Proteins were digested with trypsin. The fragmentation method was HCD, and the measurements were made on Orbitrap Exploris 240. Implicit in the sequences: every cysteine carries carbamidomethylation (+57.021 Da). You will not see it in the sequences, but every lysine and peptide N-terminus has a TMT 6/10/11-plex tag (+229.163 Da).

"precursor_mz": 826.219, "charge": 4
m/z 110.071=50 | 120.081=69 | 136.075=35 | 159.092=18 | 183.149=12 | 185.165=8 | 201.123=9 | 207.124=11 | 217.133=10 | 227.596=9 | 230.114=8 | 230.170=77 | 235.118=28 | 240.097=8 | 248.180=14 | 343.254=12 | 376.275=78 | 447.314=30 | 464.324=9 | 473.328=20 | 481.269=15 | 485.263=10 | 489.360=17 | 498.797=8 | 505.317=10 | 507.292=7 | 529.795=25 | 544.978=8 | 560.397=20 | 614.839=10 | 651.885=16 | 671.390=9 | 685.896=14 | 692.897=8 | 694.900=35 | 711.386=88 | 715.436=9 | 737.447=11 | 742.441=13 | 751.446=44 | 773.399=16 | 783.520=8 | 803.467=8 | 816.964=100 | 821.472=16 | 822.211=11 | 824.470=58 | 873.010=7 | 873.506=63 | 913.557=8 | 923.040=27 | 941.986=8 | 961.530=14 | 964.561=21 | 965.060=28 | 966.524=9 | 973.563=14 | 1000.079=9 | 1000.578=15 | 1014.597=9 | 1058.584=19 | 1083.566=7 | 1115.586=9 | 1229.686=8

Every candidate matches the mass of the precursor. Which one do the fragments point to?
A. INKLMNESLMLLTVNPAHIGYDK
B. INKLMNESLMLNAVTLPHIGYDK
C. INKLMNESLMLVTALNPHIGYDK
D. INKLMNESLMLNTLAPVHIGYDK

C, i.e. INKLMNESLMLVTALNPHIGYDK. Matched b and y fragment ions: 11 for A, 13 for B, 15 for C and 13 for D.

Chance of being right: 99%
Explained peaks: {"b10++": 816.964, "y4": 711.386, "y1": 376.275, "cleaved tag": 230.170, "b11++": 873.506, "y5": 824.470, "immonium H": 110.071, "b9++": 751.446, "b8++": 694.900, "immonium Y": 136.075, "internal-PH": 235.118, "b13-H2O++ iso1": 965.060, "b12++": 923.040, "y7++": 529.795, "b13-H2O++": 964.561, "y7": 1058.584, "y6++": 481.269, "b14-NH3++": 1000.578, "b8-H2O++": 685.896, "y6": 961.530, "b13++": 973.563, "b9-H2O++": 742.441, "b1": 343.254, "internal-PH-CO": 207.124, "b4++": 464.324, "internal-SL": 201.123, "b14-H2O++": 1000.079}